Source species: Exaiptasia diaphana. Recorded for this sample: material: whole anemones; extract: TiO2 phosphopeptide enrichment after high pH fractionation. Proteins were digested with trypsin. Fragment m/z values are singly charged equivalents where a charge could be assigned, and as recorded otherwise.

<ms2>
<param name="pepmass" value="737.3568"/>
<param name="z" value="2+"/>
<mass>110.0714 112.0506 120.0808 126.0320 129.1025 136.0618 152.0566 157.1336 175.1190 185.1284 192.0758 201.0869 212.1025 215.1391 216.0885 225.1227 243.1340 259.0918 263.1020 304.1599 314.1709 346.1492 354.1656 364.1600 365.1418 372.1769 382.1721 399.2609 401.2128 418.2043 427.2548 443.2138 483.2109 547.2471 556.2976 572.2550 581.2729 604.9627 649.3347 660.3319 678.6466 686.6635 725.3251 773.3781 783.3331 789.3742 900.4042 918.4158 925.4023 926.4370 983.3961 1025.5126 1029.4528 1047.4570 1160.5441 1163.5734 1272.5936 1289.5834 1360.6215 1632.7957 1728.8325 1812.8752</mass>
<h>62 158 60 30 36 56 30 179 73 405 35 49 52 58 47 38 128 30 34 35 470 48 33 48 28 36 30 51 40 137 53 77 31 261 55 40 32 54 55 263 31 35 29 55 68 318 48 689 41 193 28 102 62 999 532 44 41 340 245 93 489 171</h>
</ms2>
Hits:
1. IAELEEELENER, 99%
Chemical formula: C61H100N16O26 | Monoisotopic mass: 1472.6995 Da | Precursor mass error: -0.3 ppm | Intensity explained: 70% | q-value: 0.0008 | Observed mass: 1472.699 Da | Order taken from the database: none
Annotated peaks:
157.1336,a2
175.1190,y1
185.1284,b2
201.0869,int(AE)
215.1391,int(EL-CO)
225.1227,int(EL-H2O)
243.1340,int(EL)
259.0918,int(EE)
304.1599,y2
314.1709,b3
354.1656,int(ELE-H2O)
372.1769,int(ELE)
399.2609,a4
418.2043,y3
427.2548,b4
443.2138,int(AELE)
547.2471,y4
556.2976,b5
660.3319,y5
789.3742,y6
900.4042,y7-H2O
918.4158,y7
1029.4528,y8-H2O
1047.4570,y8
1160.5441,y9
1289.5834,y10
1360.6215,y11